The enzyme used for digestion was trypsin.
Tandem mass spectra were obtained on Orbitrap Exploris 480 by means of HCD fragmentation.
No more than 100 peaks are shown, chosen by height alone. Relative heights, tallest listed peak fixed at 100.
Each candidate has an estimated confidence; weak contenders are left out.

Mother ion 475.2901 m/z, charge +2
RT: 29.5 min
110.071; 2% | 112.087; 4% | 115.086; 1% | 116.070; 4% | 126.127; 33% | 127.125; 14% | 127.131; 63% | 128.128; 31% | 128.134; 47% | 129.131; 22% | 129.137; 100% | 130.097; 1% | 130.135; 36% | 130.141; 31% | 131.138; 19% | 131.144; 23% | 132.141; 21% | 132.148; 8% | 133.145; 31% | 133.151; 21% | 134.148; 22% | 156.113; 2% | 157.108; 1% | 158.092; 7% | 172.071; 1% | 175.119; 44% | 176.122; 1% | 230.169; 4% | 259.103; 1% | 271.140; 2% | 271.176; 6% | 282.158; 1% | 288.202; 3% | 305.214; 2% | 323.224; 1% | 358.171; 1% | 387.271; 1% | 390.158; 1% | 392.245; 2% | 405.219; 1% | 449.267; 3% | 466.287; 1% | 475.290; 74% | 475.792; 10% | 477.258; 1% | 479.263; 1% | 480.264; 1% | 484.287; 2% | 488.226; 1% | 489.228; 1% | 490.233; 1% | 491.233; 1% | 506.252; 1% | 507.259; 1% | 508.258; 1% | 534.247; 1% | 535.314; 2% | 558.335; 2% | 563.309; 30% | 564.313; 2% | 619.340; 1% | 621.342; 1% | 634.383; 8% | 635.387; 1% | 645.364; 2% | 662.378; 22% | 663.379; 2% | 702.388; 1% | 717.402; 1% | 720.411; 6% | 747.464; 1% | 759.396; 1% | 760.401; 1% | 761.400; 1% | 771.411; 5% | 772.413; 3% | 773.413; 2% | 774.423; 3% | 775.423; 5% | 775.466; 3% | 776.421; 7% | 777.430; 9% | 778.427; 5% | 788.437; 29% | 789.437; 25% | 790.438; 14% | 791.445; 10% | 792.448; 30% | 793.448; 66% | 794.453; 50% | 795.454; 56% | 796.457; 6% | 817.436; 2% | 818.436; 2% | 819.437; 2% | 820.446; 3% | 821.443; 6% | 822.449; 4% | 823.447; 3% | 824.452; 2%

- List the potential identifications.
  1. [TMTpro]-SGGGVIR: 90%

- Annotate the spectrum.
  {"112.087": "imm(R-NH3)", "126.127": "tag reporter", "127.125": "tag reporter", "127.131": "tag reporter", "128.128": "tag reporter", "128.134": "tag reporter", "129.131": "tag reporter", "129.137": "tag reporter", "130.135": "tag reporter", "130.141": "tag reporter", "131.138": "tag reporter", "131.144": "tag reporter", "132.141": "tag reporter", "132.148": "tag reporter", "133.145": "tag reporter", "133.151": "tag reporter", "134.148": "tag reporter", "157.108": "y1-H2O", "158.092": "y1-NH3", "172.071": "int GGG", "175.119": "y1", "176.122": "y1 isotope", "271.140": "int GGGV", "271.176": "y2-NH3", "288.202": "y2", "305.214": "whole tag", "387.271": "y3", "392.245": "b1", "449.267": "b2", "466.287": "p-H2O++", "475.290": "p++", "475.792": "p++ isotope", "484.287": "y5-NH3", "535.314": "a4", "558.335": "y6", "563.309": "b4", "564.313": "b4 isotope", "634.383": "a5", "635.387": "a5 isotope", "662.378": "b5", "663.379": "b5 isotope", "747.464": "a6", "775.466": "b6"}

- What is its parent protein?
  Schlafen family member 11 (SLFN11, Q7Z7L1), residues 56 to 62; it is shared, with other genes numbering 1.

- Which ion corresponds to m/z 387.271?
  Assignment for m/z 387.271: y3, i.e. the last 3 residues (VIR), charge 1+.